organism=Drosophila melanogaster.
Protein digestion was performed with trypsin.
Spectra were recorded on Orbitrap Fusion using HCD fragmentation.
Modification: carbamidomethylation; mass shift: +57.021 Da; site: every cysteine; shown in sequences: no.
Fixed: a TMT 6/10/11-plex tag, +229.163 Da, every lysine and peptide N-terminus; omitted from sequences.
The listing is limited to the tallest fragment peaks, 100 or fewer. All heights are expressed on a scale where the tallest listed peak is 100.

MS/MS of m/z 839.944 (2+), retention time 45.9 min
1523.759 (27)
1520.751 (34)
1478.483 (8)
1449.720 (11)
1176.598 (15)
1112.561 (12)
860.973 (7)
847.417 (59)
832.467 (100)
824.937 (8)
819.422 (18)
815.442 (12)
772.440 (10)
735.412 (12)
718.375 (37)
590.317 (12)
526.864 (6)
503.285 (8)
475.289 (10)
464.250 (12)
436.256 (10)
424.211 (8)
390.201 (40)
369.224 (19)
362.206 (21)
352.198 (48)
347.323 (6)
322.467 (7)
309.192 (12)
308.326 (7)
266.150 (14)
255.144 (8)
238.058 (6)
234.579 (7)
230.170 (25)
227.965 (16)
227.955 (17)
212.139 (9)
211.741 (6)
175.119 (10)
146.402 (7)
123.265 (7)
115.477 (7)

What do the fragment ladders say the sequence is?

Precursor: m/z 839.944; charge: 2+; neutral mass: 1677.873 Da.

y series from the C-terminal end, starting value H2O + H+ (19.018):
y1 175.119: +156.101 = R
y3 369.224: +194.105 = a gap consistent with P + P
y? 735.412: +366.188 = a gap, left open
y? 832.467: +97.055 = P
y? 1176.598: +344.131 = a gap, left open
Spacing between the final y ion and MH+: 502.28 = a gap consistent with C(+57.02) + L/I, or S + W, after taking off the terminal +229.16

b series, N-terminal residue first, counted from a proton (1.007):
b1 390.201: +389.194 = C(+57.02) with the terminal +229.16
b2 503.285: +113.084 = L/I
b3 590.317: +87.032 = S
b4 718.375: +128.058 = Q
b5 847.417: +129.042 = E
b? 1112.561: +265.144 = a gap, left open

Given the precursor mass, the b ion at 1112.561 and the y ion at 735.412 break bonds that are 168.09 apart: a gap consistent with A + P
Given the precursor mass, the b ion at 1112.561 and the y ion at 369.224 break bonds that are 198.10 apart: a gap consistent with P + T

That gives CLSQEP[168.09][198.10][194.105]R; these steps do not settle the rest. Each L may be isoleucine.

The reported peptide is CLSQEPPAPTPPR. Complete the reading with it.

168.09: PA, 168.090 by calculation
198.10: PT, 198.100 by calculation
194.105: PP, 194.106 by calculation
Calculated mass 1677.871 Da; observed 1677.873 Da.

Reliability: 0.99
Ion assignments:
175.119: y1
230.170: intact tag
255.144: y2-NH3
266.150: int. PPA
352.198: y3-NH3
362.206: a1
369.224: y3
390.201: b1
464.250: int. PPAPT
475.289: a2
503.285: b2
590.317: b3
718.375: b4
735.412: y7
815.442: y8-NH3
819.422: a5
832.467: y8
847.417: b5
1112.561: b8
1176.598: y11